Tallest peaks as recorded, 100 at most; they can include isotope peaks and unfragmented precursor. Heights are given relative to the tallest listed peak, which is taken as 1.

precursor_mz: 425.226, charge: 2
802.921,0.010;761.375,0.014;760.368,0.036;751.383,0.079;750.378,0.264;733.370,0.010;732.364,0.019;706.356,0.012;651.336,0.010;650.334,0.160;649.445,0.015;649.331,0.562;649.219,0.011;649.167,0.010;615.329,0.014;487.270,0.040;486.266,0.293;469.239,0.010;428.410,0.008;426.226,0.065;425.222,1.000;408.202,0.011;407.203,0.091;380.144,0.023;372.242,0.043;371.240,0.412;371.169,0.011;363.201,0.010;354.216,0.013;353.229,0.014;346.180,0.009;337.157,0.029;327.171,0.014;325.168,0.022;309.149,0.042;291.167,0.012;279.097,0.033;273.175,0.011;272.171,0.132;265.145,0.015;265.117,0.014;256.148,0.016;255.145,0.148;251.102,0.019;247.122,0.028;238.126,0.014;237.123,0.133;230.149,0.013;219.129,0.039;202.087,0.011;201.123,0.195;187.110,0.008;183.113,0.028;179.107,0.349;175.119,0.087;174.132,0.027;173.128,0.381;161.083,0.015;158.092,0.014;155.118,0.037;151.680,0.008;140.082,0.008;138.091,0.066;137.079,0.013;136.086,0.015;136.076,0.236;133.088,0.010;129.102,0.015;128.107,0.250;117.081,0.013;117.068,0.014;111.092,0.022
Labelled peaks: 136.076 = imm. Y, 137.079 = imm. Y M+1, 158.092 = y1-NH3, 173.128 = a2, 174.132 = a2 M+1, 175.119 = y1, 183.113 = b2-H2O, 201.123 = b2, 237.123 = TY-CO internal, 238.126 = TY-CO internal M+1, 251.102 = YD-CO internal, 255.145 = y2-NH3, 256.148 = y2-NH3 M+1, 265.117 = TY internal, 272.171 = y2, 273.175 = y2 M+1, 279.097 = YD internal, 325.168 = y5 2+, 346.180 = b3-H2O, 353.229 = y3-H2O, 354.216 = y3-NH3, 371.240 = y3, 372.242 = y3 M+1, 380.144 = TYD internal, 469.239 = y4-NH3, 486.266 = y4, 487.270 = y4 M+1, 649.331 = y5, 650.334 = y5 M+1, 651.336 = y5 M+2, 732.364 = y6-H2O, 733.370 = y6-H2O M+1, 750.378 = y6, 751.383 = y6 M+1
Proposed peptide: VTYDVPR (99%)
Modifications: none
Chemical formula: C38H60N10O12
Calculated mass: 848.4392 Da
Share of listed intensity explained: 60%
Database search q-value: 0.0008
Protein match: Phytocyanin domain-containing protein (LOC112281611, A0A2K1KMZ0)
Species: Physcomitrium patens
Measured neutral mass: 848.437 Da
Order not fixed by the main ion series: none

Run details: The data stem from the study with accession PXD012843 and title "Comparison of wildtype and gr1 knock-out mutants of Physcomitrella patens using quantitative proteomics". The specimen is from Physcomitrium patens. The sample: material: protonema; treatment: high light; time: 1 h; mixed genotypes: wild type background (plastid roGFP2 sensor line) and gr1 knockout. Proteins were proteolysed with trypsin. For these measurements the instrument was Q Exactive and fragmentation was done by HCD.